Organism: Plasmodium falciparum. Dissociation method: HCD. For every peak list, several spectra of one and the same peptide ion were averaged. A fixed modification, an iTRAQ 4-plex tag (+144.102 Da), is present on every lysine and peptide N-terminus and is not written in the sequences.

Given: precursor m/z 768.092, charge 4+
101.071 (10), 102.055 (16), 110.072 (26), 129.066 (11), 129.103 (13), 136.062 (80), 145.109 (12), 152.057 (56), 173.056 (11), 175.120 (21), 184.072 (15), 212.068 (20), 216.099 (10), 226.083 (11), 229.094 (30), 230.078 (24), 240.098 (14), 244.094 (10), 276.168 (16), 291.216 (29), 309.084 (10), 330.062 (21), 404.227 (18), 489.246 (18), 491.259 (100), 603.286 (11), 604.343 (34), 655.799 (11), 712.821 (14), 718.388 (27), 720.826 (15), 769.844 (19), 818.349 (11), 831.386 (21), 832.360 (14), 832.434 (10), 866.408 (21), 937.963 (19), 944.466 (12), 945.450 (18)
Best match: TNENNNIHNNNNNENDNNNNISQTR
Chance of being right: 90%
Molecular formula: C114[13C]3H185N46[15N]O51; Monoisotopic mass: 3068.3399 Da; Matched intensity: 41%; Bond coverage: 11 of 24
Ion assignments:
| m/z | ion |
|---|---|
| 175.120 | y1 +R |
| 276.168 | y2 +T |
| 404.227 | y3 +Q |
| 491.259 | y4 +S |
| 604.343 | y5 +I |
| 718.388 | y6 +N |
| 832.434 | y7 +N |
| 489.246 | b3 +TNE |
| 603.286 | b4 +N |
| 831.386 | b6 +NN |
| 944.466 | b7 +I |
| 101.071 | immonium Q |
| 102.055 | immonium E |
| 110.072 | immonium H |
| 145.109 | whole tag |